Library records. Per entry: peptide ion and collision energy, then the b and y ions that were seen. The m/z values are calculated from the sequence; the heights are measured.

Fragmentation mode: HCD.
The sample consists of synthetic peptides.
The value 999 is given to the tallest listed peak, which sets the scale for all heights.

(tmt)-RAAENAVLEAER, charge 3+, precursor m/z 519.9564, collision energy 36
mz:175.12 int:559 = y_1 / mz:193.64 int:50 = b_1(2+) / mz:229.16 int:20 = b_2(2+) / mz:264.68 int:20 = b_3(2+) / mz:304.16 int:30 = y_2 / mz:309.17 int:20 = y_5(2+) / mz:329.20 int:240 = b_4(2+) / mz:375.20 int:460 = y_3 /
mz:386.22 int:410 = b_5(2+) / mz:386.27 int:30 = b_1 / mz:421.74 int:629 = b_6(2+) / mz:471.27 int:679 = b_7(2+) / mz:504.24 int:460 = y_4 / mz:527.81 int:430 = b_8(2+) / mz:592.34 int:619 = b_9(2+) / mz:617.33 int:999 = y_5 /
mz:627.85 int:240 = b_10(2+) / mz:657.39 int:50 = b_4 / mz:692.38 int:190 = b_11(2+) / mz:716.39 int:310 = y_6 / mz:771.43 int:90 = b_5 / mz:787.43 int:110 = y_7 / mz:842.47 int:200 = b_6 / mz:901.47 int:80 = y_8 /
mz:941.54 int:110 = b_7 / mz:1101.55 int:20 = y_10 / mz:1183.66 int:20 = b_9

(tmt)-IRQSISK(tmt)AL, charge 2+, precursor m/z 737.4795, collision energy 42
mz:343.25 int:805 = b_1 / mz:499.36 int:708 = b_2 / mz:560.40 int:278 = y_3 / mz:566.36 int:125 = y_8(2+) / mz:627.41 int:208 = b_3 / mz:636.41 int:999 = b_7(2+) / mz:647.43 int:721 = y_4 / mz:671.93 int:597 = b_8(2+) /
mz:714.45 int:319 = b_4 / mz:760.51 int:180 = y_5 / mz:827.53 int:236 = b_5 / mz:847.55 int:402 = y_6 / mz:914.56 int:319 = b_6 / mz:975.60 int:458 = y_7 / mz:1131.70 int:222 = y_8

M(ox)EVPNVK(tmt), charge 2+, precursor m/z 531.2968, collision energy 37
mz:277.09 int:380 = b_2 / mz:343.72 int:150 = y_4(2+) / mz:376.15 int:430 = b_3 / mz:376.28 int:240 = y_1 / mz:393.26 int:10 = y_5(2+) / mz:475.34 int:100 = y_2 / mz:589.39 int:130 = y_3 / mz:686.44 int:999 = y_4 /
mz:785.51 int:40 = y_5

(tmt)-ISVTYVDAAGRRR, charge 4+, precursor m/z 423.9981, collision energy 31
mz:175.12 int:220 = y_1 / mz:229.48 int:20 = y_6(3+) / mz:267.82 int:10 = y_7(3+) / mz:300.84 int:40 = y_8(3+) / mz:308.19 int:30 = y_5(2+) / mz:343.25 int:150 = b_1 / mz:343.71 int:450 = y_6(2+) / mz:355.20 int:20 = y_9(3+) /
mz:388.88 int:10 = y_10(3+) / mz:401.23 int:799 = y_7(2+) / mz:430.29 int:759 = b_2 / mz:450.76 int:999 = y_8(2+) / mz:529.35 int:609 = b_3 / mz:532.29 int:769 = y_9(2+) / mz:582.82 int:370 = y_10(2+) / mz:630.40 int:400 = b_4 /
mz:793.47 int:80 = b_5

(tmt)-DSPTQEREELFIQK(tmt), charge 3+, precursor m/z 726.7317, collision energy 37
mz:309.21 int:20 = y_3(2+) / mz:345.20 int:999 = b_1 / mz:376.28 int:729 = y_1 / mz:432.23 int:490 = b_2 / mz:504.33 int:909 = y_2 / mz:522.27 int:230 = b_7(2+) / mz:529.28 int:20 = b_3 / mz:586.79 int:110 = b_8(2+) /
mz:617.42 int:599 = y_3 / mz:630.33 int:320 = b_4 / mz:646.38 int:270 = y_8(2+) / mz:651.31 int:400 = b_9(2+) / mz:707.85 int:200 = b_10(2+) / mz:710.90 int:30 = y_9(2+) / mz:758.39 int:390 = b_5 / mz:764.49 int:559 = y_4 /
mz:774.93 int:30 = y_10(2+) / mz:781.39 int:350 = b_11(2+) / mz:825.46 int:50 = y_11(2+) / mz:837.93 int:170 = b_12(2+) / mz:873.98 int:230 = y_12(2+) / mz:877.57 int:300 = y_5 / mz:887.43 int:300 = b_6 / mz:901.96 int:160 = b_13(2+) /
mz:917.50 int:709 = y_13(2+) / mz:1006.61 int:130 = y_6 / mz:1043.53 int:20 = b_7 / mz:1135.66 int:150 = y_7 / mz:1301.62 int:40 = b_9 / mz:1414.70 int:20 = b_10 / mz:1561.77 int:40 = b_11

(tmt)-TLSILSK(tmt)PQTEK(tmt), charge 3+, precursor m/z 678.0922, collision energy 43
mz:331.22 int:629 = b_1 / mz:376.28 int:529 = y_1 / mz:416.24 int:20 = y_5(2+) / mz:444.30 int:390 = b_2 / mz:505.32 int:210 = y_2 / mz:531.33 int:799 = b_3 / mz:594.87 int:60 = y_6(2+) / mz:601.40 int:160 = b_7(2+) /
mz:606.37 int:380 = y_3 / mz:638.39 int:100 = y_7(2+) / mz:644.42 int:460 = b_4 / mz:694.93 int:90 = y_8(2+) / mz:713.96 int:50 = b_9(2+) / mz:734.42 int:100 = y_4 / mz:751.47 int:40 = y_9(2+) / mz:757.50 int:370 = b_5 /
mz:764.48 int:20 = b_10(2+) / mz:794.99 int:40 = y_10(2+) / mz:829.00 int:30 = b_11(2+) / mz:831.48 int:999 = y_5 / mz:844.53 int:160 = b_6 / mz:851.53 int:50 = y_11(2+) / mz:1188.74 int:20 = y_6 / mz:1201.79 int:20 = b_7 /
mz:1275.77 int:30 = y_7 / mz:1388.85 int:20 = y_8

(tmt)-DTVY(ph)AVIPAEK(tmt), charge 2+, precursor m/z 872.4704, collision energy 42
mz:345.20 int:480 = b_1 / mz:376.28 int:380 = y_1 / mz:446.24 int:380 = b_2 / mz:505.32 int:170 = y_2 / mz:545.31 int:290 = b_3 / mz:576.36 int:100 = y_3 / mz:673.41 int:999 = y_4 / mz:786.49 int:140 = y_5 /
mz:788.34 int:260 = b_4 / mz:859.38 int:340 = b_5 / mz:885.56 int:40 = y_6 / mz:956.60 int:30 = y_7 / mz:958.45 int:220 = b_6 / mz:1071.53 int:60 = b_7

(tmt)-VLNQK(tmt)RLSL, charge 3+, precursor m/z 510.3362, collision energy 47
mz:132.10 int:120 = y_1 / mz:219.13 int:170 = y_2 / mz:329.24 int:999 = b_1 / mz:423.29 int:30 = y_5(2+) / mz:442.32 int:549 = b_2 / mz:488.32 int:100 = y_4 / mz:521.34 int:280 = b_5(2+) / mz:544.34 int:180 = y_7(2+) /
mz:556.37 int:390 = b_3 / mz:599.40 int:30 = b_6(2+) / mz:600.88 int:50 = y_8(2+) / mz:684.42 int:180 = b_4 / mz:1087.68 int:60 = y_7

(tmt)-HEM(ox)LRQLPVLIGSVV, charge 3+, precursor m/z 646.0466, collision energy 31
mz:118.09 int:20 = y_1 / mz:217.15 int:70 = y_2 / mz:361.21 int:10 = y_4 / mz:474.29 int:10 = y_5 / mz:577.32 int:70 = b_7(2+) / mz:625.85 int:20 = b_8(2+) / mz:675.38 int:480 = b_9(2+) / mz:731.92 int:999 = b_10(2+) /
mz:788.47 int:160 = b_11(2+) / mz:816.98 int:140 = b_12(2+) / mz:860.49 int:180 = b_13(2+) / mz:910.03 int:20 = b_14(2+)

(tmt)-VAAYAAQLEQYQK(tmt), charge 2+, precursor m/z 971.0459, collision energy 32
mz:329.24 int:869 = b_1 / mz:376.28 int:759 = y_1 / mz:400.28 int:779 = b_2 / mz:471.31 int:999 = b_3 / mz:504.33 int:609 = y_2 / mz:634.38 int:759 = b_4 / mz:667.40 int:679 = y_3 / mz:705.41 int:859 = b_5 /
mz:776.45 int:529 = b_6 / mz:795.46 int:470 = y_4 / mz:904.51 int:559 = b_7 / mz:924.50 int:440 = y_5 / mz:1017.59 int:310 = b_8 / mz:1037.58 int:410 = y_6 / mz:1146.64 int:330 = b_9 / mz:1165.64 int:290 = y_7 /
mz:1236.68 int:460 = y_8 / mz:1274.69 int:280 = b_10 / mz:1307.72 int:420 = y_9 / mz:1437.76 int:140 = b_11 / mz:1470.78 int:280 = y_10 / mz:1541.82 int:230 = y_11 / mz:1565.82 int:130 = b_12 / mz:1612.85 int:300 = y_12

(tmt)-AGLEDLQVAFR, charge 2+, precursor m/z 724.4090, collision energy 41
mz:175.12 int:420 = y_1 / mz:301.21 int:160 = b_1 / mz:322.19 int:70 = y_2 / mz:358.23 int:150 = b_2 / mz:393.22 int:100 = y_3 / mz:471.31 int:170 = b_3 / mz:492.29 int:70 = y_4 / mz:600.36 int:170 = b_4 /
mz:620.35 int:50 = y_5 / mz:715.38 int:999 = b_5 / mz:733.44 int:639 = y_6 / mz:828.47 int:270 = b_6 / mz:848.46 int:120 = y_7 / mz:956.53 int:330 = b_7 / mz:977.51 int:60 = y_8 / mz:1055.59 int:70 = b_8 /
mz:1090.59 int:30 = y_9 / mz:1126.63 int:30 = b_9 / mz:1147.61 int:110 = y_10

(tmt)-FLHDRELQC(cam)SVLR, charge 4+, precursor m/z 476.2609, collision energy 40
mz:175.12 int:999 = y_1 / mz:288.20 int:639 = y_2 / mz:300.17 int:80 = b_5(3+) / mz:314.19 int:100 = b_3(2+) / mz:343.19 int:240 = b_6(3+) / mz:371.71 int:90 = b_4(2+) / mz:377.24 int:829 = b_1 / mz:380.88 int:60 = b_7(3+) /
mz:387.27 int:450 = y_3 / mz:423.57 int:60 = b_8(3+) / mz:449.76 int:370 = b_5(2+) / mz:474.30 int:739 = y_4 / mz:490.32 int:699 = b_2 / mz:514.28 int:609 = b_6(2+) / mz:570.82 int:390 = b_7(2+) / mz:580.81 int:70 = y_9(2+) /
mz:627.38 int:70 = b_3 / mz:634.33 int:430 = y_5 / mz:634.85 int:270 = b_8(2+) / mz:638.33 int:80 = y_10(2+) / mz:706.86 int:40 = y_11(2+) / mz:742.41 int:200 = b_4 / mz:762.39 int:50 = y_6 / mz:763.40 int:30 = y_12(2+) /
mz:864.46 int:10 = b_12(2+) / mz:875.48 int:40 = y_7 / mz:1004.52 int:30 = y_8 / mz:1027.55 int:20 = b_6 / mz:1140.64 int:20 = b_7

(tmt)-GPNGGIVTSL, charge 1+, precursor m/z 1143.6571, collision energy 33
mz:287.19 int:230 = b_1 / mz:320.18 int:20 = y_3 / mz:384.24 int:30 = b_2 / mz:498.29 int:290 = b_3 / mz:555.31 int:190 = b_4 / mz:612.33 int:569 = b_5 / mz:725.41 int:999 = b_6 / mz:824.48 int:809 = b_7 /
mz:857.47 int:120 = y_9 / mz:925.53 int:380 = b_8 / mz:1012.56 int:240 = b_9